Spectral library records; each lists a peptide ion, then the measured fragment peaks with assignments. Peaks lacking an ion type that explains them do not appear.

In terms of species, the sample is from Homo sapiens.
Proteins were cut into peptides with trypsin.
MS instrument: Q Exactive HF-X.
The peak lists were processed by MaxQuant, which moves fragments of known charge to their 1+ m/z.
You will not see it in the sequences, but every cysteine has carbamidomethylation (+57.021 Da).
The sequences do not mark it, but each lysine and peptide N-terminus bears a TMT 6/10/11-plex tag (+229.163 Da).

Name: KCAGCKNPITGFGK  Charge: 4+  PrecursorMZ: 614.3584
120.081=42[immonium F] 230.170=275[intact tag] 376.276=111[y1] 433.297=117[y2] 580.366=52[y3]
606.683=49[b10+++] 637.387=176[y4] 738.435=406[y5] 931.540=27[y7-NH3] 948.569=49[y7]
1478.854=203[a7] 1506.848=1000[b7] 1575.907=72[a8] 1603.901=209[b8] 1688.989=351[a9]
1716.984=312[b9] 2454.414=989[precursor]
Confidence in the match: 0.99

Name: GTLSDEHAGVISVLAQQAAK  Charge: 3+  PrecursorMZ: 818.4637
101.071=16[immonium Q] 110.071=247[immonium H] 200.103=18[int(AQ)] 209.103=13[int(HA)] 230.170=138[intact tag]
249.098=15[int(EH-H2O)] 266.124=12[int(HAG)] 267.109=28[int(EH)] 300.192=14[int(VIS)] 328.162=15[int(AQQ)]
376.275=184[y1] 395.167=15[int(EHAG)] 447.313=190[y2] 473.329=21[a3] 518.350=220[y3]
588.355=14[b4] 628.397=12[y4-H2O] 646.408=158[y4] 703.382=226[b5] 757.440=58[y5-NH3]
774.467=131[y5] 804.430=32[a6] 828.480=14[y6-NH3] 832.425=301[b6] 845.504=207[y6]
941.489=107[a7] 951.475=31[b7-H2O] 958.588=150[y7] 969.483=521[b7] 1012.525=32[a8]
1022.509=27[b8-H2O] 1040.521=349[b8] 1057.655=39[y8] 1079.530=34[b9-H2O] 1097.542=1000[b9]
1127.665=14[y9-NH3] 1144.688=106[y9] 1168.616=362[a10] 1178.599=23[b10-H2O] 1196.610=570[b10]
1257.772=46[y10] 1281.698=39[a11] 1309.694=194[b11] 1368.732=35[a12] 1378.716=478[b12-H2O]
1396.726=153[b12] 1413.858=16[y12] 1467.801=23[a13] 1477.784=189[b13-H2O] 1495.794=34[b13]
1608.875=57[b14] 1679.916=20[b15]
Confidence in the match: 0.99